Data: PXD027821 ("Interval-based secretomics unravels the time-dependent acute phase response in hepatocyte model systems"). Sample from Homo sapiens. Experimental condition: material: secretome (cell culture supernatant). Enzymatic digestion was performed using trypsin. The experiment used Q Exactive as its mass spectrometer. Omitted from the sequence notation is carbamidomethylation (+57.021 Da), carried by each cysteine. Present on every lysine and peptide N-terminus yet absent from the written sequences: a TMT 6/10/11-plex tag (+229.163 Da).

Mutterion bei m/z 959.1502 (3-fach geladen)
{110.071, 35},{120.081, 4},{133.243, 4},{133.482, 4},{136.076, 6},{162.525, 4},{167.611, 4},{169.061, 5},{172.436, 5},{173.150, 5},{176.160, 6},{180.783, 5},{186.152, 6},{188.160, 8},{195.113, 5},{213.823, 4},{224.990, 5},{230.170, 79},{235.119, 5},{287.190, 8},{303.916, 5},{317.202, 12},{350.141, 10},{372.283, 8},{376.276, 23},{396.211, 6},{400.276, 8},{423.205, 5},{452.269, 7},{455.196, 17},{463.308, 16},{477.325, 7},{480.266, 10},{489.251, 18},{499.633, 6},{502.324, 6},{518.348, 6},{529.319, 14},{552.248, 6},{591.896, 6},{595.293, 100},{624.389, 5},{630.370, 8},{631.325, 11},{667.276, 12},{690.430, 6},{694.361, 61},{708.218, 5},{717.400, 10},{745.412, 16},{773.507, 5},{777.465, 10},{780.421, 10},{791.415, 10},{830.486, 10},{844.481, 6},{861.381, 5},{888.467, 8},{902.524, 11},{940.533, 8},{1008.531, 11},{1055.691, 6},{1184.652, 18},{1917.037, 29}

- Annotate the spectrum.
  imm. H 110.071 | imm. F 120.081 | imm. Y 136.076 | PP internal 195.113 | tag ion 230.170 | HP internal 235.119 | b1 317.202 | y1 376.276 | PPPM internal 423.205 | a2 452.269 | PPME internal 455.196 | y2 463.308 | b2 480.266 | PPPME internal 552.248 | b3 595.293 | PPMEPD internal 667.276 | y4 690.430 | b4 694.361 | y5 777.465 | b5 791.415 | b6 888.467 | y6 940.533 | y8 1184.652

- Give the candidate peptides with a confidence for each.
  1. SYDVPPPPMEPDHPFYSNISK - high